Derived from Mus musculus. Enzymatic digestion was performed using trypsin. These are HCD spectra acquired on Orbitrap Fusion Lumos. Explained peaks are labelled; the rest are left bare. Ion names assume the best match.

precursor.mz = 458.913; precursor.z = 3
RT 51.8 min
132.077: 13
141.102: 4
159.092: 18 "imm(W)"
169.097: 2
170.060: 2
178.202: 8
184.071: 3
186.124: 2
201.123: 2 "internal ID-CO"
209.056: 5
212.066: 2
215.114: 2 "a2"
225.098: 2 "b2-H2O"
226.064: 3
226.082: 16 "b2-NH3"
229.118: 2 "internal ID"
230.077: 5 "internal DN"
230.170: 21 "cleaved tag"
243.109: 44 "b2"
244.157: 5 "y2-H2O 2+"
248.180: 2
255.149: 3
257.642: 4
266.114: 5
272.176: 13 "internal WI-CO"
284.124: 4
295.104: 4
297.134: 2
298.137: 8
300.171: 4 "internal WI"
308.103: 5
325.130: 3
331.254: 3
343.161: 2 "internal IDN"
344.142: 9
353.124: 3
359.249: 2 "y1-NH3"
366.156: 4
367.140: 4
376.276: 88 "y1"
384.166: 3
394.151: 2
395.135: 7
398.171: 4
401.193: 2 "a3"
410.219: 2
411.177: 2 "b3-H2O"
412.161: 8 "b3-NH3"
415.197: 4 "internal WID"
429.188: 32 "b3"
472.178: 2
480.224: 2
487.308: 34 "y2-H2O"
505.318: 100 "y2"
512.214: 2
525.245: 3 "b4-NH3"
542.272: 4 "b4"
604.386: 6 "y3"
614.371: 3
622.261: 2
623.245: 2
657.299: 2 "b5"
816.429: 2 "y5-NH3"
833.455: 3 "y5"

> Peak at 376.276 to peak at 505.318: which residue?
Taking the difference yields 129.042, in agreement with glutamate (E), residue mass 129.043.

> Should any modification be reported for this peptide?
Yes. On the peptide: a TMT 6/10/11-plex tag on K9.

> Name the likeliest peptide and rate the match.
NQWIDNVEK[+229.1629]
Reliability: high
Also possible: none in contention

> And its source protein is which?
Vinculin (Vcl, Q64727), residues 700 to 708.